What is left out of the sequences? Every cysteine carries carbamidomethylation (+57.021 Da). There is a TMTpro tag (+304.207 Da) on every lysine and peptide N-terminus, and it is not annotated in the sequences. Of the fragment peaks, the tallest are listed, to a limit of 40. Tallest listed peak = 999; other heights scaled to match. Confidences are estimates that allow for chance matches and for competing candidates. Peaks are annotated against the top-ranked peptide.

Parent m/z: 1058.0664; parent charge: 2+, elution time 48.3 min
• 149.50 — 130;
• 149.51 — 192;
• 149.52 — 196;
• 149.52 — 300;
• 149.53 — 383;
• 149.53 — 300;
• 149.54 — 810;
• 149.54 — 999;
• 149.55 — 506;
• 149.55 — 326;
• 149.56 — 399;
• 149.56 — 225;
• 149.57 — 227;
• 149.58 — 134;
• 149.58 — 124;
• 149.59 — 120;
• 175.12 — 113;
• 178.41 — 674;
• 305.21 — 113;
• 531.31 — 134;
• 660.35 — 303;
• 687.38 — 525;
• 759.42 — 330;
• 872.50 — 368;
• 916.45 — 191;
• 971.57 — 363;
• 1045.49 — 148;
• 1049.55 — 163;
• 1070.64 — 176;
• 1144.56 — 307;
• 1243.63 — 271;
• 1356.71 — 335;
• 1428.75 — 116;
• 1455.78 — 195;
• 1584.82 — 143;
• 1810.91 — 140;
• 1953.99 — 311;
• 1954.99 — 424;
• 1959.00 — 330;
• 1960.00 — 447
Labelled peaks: 175.12 is y1 | 687.38 is y6 | 916.45 is y8 | 1045.49 is y9 | 1144.56 is y10 | 1243.63 is y11 | 1356.71 is y12 | 1455.78 is y13 | 1584.82 is y14 | 531.31 is b2 | 660.35 is b3 | 759.42 is b4 | 872.50 is b5 | 971.57 is b6 | 1070.64 is b7 | 1428.75 is b10 | 1049.55 is prec-NH3^2 | 305.21 is tag ion
Proposed peptides:
1) PEEVLVVENDQGEVVR	0.99
Molecular formula: C85[13C]7H152N22[15N]2O32
Calculated mass: 2114.1180 Da
Mass error: +0.1 ppm
Explained intensity: 36%
Taxon: Homo sapiens
Precursor neutral mass: 2114.118 Da
Order not shown by the fragments: P1-E2, N9-D10, Q11-V15

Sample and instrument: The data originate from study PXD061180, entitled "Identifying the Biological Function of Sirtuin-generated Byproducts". The sample was sourced from Homo sapiens. Experimental condition: strain: HCT116; material: cell lysate; extract: soluble fraction after 48-58 °C heat gradient; multiplexed treatments: water control, O-acetyl-ADP-ribose, ADP-ribose, nicotinamide, NAD, AMP (1 mM each). enzyme=trypsin. The spectra come from Orbitrap Fusion Lumos, and fragmentation was by HCD.